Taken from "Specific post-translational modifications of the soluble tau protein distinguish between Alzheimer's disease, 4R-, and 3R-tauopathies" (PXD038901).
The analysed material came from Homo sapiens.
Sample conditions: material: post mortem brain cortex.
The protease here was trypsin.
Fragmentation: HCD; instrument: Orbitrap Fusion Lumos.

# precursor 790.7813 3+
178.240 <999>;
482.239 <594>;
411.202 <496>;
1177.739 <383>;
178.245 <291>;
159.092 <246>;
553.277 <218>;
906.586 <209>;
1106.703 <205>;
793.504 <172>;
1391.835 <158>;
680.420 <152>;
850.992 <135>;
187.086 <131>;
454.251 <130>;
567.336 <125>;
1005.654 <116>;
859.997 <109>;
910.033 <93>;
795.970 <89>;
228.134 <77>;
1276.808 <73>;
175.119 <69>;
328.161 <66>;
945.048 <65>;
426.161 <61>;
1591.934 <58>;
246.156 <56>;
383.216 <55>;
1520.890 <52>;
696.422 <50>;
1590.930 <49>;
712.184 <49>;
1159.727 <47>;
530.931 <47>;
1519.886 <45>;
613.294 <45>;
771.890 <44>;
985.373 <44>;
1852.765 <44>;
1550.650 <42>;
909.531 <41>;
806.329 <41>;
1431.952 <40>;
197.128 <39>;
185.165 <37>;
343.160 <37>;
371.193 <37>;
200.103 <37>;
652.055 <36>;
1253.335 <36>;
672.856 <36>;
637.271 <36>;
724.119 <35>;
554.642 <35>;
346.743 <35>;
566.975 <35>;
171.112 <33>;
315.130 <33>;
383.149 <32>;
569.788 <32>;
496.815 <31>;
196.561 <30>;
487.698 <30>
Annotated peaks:
| m/z | ion |
|---|---|
| 175.12 | y1 +R |
| 246.16 | y2 +A |
| 383.22 | y3 +H |
| 454.25 | y4 +A |
| 567.34 | y5 +L |
| 680.42 | y6 +L |
| 793.50 | y7 +L |
| 906.59 | y8 +L |
| 1005.65 | y9 +V |
| 1106.70 | y10 +T |
| 1177.74 | y11 +A |
| 1276.81 | y12 +V |
| 1391.84 | y13 +D |
| 696.42 | y13^2 |
| 1519.89 | y14 +Q |
| 1590.93 | y15 +A |
| 795.97 | y15^2 |
| 860.00 | y16^2 +Q |
| 909.53 | y17^2 +V |
| 945.05 | y18^2 +A |
| 411.20 | b3 +[Gln->pyro-Glu]-QLW |
| 482.24 | b4 +A |
| 553.28 | b5 +A |
| 1159.73 | y11-18 |
| 850.99 | y16-18^2 |
| 197.13 | a2 |
| 171.11 | int. AV |
| 200.10 | int. QA |
| 228.13 | int. VQ |
| 315.13 | int. AQD |
| 328.16 | int. QAQ |
| 343.16 | int. QDV |
| 159.09 | imm. W |
| 1520.89 | y14+i |
| 1591.93 | y15+i |
Top candidate: [Gln->pyro-Glu]-QLWAAVQAQDVATVLLLLAHAR
How sure: almost certain, 99%
Modified residues: cyclisation to pyroglutamate on the N-terminus
Molecular formula: C109H176N30O29
Theoretical neutral mass: 2369.3219 Da
Precursor mass error: +0.1 ppm
Intensity explained: 65%
Cleavages seen: 19 of 21
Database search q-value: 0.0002
Taxon: Homo sapiens
Order taken from the database: Q1-W3